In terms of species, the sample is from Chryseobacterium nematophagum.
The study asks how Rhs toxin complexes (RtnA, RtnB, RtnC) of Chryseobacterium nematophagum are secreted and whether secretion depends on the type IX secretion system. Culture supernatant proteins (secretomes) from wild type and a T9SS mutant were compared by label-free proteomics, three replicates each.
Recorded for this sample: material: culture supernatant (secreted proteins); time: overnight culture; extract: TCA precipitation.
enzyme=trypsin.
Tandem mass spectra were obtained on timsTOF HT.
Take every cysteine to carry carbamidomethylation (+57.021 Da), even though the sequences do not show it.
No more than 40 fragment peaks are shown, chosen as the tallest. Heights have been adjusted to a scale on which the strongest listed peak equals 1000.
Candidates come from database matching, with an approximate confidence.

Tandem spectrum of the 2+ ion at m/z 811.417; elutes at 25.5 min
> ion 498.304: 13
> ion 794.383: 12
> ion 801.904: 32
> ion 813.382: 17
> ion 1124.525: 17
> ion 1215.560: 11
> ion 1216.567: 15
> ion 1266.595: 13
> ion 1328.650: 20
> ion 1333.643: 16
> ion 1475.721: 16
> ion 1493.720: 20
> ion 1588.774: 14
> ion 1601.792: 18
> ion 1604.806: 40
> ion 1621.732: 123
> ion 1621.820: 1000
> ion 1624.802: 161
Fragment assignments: y10 = 1124.525, y12 = 1266.595, y14 = 1493.720, b5 = 498.304, b12 = 1215.560, b13 = 1328.650, b14 = 1475.721, precursor = 1621.820, b12 iso1 = 1216.567
Sequences that fit:
  KQVAANSQDSDALFK - 0.90
Mods: none; Calculated mass: 1620.8107 Da; Intensity explained: 72%; Backbone bonds with an ion: 6 of 14; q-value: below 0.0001; Species: Chryseobacterium nematophagum; Precursor neutral mass: 1620.819 Da